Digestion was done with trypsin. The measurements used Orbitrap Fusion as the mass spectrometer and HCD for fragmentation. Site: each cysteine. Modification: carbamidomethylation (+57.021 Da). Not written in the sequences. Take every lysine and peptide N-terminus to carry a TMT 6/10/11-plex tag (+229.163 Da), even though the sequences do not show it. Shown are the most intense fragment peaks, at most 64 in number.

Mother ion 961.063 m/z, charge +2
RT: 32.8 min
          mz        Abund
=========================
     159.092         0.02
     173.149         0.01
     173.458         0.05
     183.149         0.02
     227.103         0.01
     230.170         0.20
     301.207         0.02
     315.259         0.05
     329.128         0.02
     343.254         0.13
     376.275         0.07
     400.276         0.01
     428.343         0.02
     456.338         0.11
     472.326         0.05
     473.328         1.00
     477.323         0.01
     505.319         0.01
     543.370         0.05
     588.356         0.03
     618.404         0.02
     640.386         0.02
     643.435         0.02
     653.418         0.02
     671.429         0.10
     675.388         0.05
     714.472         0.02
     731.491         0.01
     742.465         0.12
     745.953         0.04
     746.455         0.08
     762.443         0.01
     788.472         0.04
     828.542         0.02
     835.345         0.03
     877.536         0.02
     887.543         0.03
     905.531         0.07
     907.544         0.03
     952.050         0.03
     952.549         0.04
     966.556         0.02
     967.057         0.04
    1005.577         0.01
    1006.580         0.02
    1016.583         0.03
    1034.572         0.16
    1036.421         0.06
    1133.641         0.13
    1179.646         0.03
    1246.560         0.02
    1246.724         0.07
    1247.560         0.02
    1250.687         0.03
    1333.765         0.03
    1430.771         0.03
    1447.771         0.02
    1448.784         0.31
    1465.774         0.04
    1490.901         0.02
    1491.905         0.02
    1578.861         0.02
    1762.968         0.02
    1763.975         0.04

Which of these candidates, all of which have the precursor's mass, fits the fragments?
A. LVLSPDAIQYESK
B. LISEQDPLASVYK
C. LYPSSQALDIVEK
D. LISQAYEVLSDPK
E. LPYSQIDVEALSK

D
For the b and y ions, the match counts are 3 for A, 6 for B, 4 for C, 22 for D and 3 for E.

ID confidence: highly likely, 90%
Marked peaks: 473.328 -> y2; 1448.784 -> b11; 230.170 -> whole tag; 1034.572 -> b7; 1133.641 -> b8; 343.254 -> b1; 742.465 -> b5; 456.338 -> b2; 671.429 -> b4; 905.531 -> b6; 376.275 -> y1; 1246.724 -> b9; 543.370 -> b3; 675.388 -> y4; 315.259 -> a1; 788.472 -> y5; 952.549 -> p-NH3(2+); 1465.774 -> y11; 1430.771 -> b11-H2O; 1179.646 -> y8; 887.543 -> y6; 588.356 -> y3; 1250.687 -> y9; 1333.765 -> b10; 1016.583 -> y7; 952.050 -> p-H2O(2+); 1578.861 -> y12; 643.435 -> a4; 1006.580 -> a7; 428.343 -> a2; 653.418 -> b4-H2O; 1447.771 -> y11-H2O; 877.536 -> a6; 714.472 -> a5